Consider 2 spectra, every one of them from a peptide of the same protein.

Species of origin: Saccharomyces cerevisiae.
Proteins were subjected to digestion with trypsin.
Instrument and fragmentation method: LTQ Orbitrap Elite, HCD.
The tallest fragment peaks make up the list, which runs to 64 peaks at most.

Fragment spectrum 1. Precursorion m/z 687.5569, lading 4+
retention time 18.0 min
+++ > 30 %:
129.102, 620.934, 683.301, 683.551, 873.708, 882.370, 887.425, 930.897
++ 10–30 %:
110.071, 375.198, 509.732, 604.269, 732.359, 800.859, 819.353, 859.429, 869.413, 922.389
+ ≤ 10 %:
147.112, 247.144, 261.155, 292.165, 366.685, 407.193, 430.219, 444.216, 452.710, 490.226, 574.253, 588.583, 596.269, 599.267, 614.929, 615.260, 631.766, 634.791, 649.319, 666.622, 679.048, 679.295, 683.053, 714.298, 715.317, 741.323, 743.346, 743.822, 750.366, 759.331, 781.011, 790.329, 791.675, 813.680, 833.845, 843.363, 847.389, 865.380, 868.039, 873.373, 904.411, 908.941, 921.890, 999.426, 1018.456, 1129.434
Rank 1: KYDEITHPPSTTDDENGDKNDNGGK [0.99]
Fragment ions:
110.071 immonium H
129.102 y_1-H2O
147.112 y_1
261.155 y_3
292.165 b_2
366.685 y_7++
375.198 y_4
407.193 b_3
444.216 b_7++
452.710 y_9++
490.226 y_5
509.732 y_10++
574.253 y_11++
588.583 y_17+++
599.267 internal-PPSTTD
604.269 y_6
620.934 y_18+++
631.766 y_12++
649.319 b_5
666.622 y_19+++
683.053 precursor-H2O++++
683.301 precursor-NH3++++
683.551 precursor-NH3++++ isotope
715.317 b_19+++
732.359 y_7
743.346 b_13++
750.366 b_6
781.011 y_22+++
790.329 y_15++
791.675 b_21+++
800.859 b_14++
819.353 y_23+++
833.845 y_16++
847.389 y_8
859.429 a_7
865.380 b_15++
869.413 b_7-H2O
873.708 y_24+++
882.370 y_17++
887.425 b_7
904.411 y_9
921.890 y_18-H2O++
922.389 y_18-H2O++ isotope
930.897 y_18++
999.426 y_19++
1018.456 y_10

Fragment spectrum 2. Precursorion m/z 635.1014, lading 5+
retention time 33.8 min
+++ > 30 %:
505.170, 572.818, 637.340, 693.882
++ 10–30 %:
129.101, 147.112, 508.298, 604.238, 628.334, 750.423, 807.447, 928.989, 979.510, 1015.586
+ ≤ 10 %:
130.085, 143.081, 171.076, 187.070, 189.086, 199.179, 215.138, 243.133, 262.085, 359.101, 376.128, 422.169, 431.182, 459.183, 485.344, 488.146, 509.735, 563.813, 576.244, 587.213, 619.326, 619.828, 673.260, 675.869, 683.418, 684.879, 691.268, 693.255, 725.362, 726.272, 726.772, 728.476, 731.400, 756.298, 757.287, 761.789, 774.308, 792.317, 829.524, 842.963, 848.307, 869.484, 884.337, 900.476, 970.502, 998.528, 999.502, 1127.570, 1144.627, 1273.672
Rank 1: M(+15.99)NNEVSTSTSM(+15.99)TGDANLLEEGETSRPLKK [0.99]
Fragment ions:
129.101 y_1-H2O
130.085 y_1-NH3
147.112 y_1
171.076 internal-ST-H2O
187.070 internal-DA
189.086 internal-ST
215.138 internal-LE-CO
243.133 internal-LE
262.085 b_2
359.101 b_3-NH3
376.128 b_3
485.344 y_4
488.146 b_4-NH3
505.170 b_4
508.298 y_9++
563.813 y_10-H2O++
572.818 y_10++
576.244 a_5
587.213 b_5-NH3
604.238 b_5
628.334 y_11-H2O++
637.340 y_11++
673.260 b_6-H2O
684.879 y_12-H2O++
691.268 b_6
693.882 y_12++
728.476 y_6
750.423 y_13++
774.308 b_7-H2O
792.317 b_7
807.447 y_14++
829.524 y_7
842.963 y_15++
900.476 y_16++
928.989 y_17++
970.502 y_18-H2O++
979.510 y_18++
1015.586 y_9
1144.627 y_10
1273.672 y_11

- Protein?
  SWI/SNF complex subunit SWI3 (SWI3, P32591).

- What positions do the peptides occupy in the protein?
  KYDEITHPPSTTDDENGDKNDNGGK (463-487), MNNEVSTSTSMTGDANLLEEGETSRPLKK (488-516).

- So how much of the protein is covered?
  7% of the protein: 54 of 825 residues.